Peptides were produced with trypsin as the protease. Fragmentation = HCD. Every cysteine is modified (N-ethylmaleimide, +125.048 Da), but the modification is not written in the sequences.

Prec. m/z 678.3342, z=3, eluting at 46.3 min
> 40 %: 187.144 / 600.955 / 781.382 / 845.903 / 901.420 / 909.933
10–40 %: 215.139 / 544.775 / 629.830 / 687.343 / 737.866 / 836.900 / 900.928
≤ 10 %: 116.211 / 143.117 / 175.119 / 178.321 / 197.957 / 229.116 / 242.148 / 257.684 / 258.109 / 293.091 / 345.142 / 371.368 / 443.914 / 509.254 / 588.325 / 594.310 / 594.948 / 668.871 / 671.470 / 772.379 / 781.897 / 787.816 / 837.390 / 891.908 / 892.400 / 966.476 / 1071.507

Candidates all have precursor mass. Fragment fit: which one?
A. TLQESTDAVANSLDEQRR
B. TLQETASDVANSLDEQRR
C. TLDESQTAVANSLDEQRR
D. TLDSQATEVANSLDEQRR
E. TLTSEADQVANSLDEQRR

A, peptide TLQESTDAVANSLDEQRR. Per candidate, the matched b and y ions number 13 for A, 10 for B, 9 for C, 8 for D and 8 for E.

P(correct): 99%
Peaks accounted for:
175.12 y(1)
187.14 a(2)
215.14 b(2)
229.12 LD internal
242.15 LQ internal
258.11 QE internal
345.14 QES internal
509.25 y(8)(2+)
544.78 y(9)(2+)
588.33 y(4)
594.31 y(10)(2+)
629.83 y(11)(2+)
687.34 y(12)(2+)
737.87 y(13)(2+)
772.38 y(14)-H2O(2+)
781.38 y(14)(2+)
836.90 y(15)-H2O(2+)
837.39 y(15)-NH3(2+)
845.90 y(15)(2+)
900.93 y(16)-H2O(2+)
901.42 y(16)-NH3(2+)
909.93 y(16)(2+)
966.48 y(17)(2+)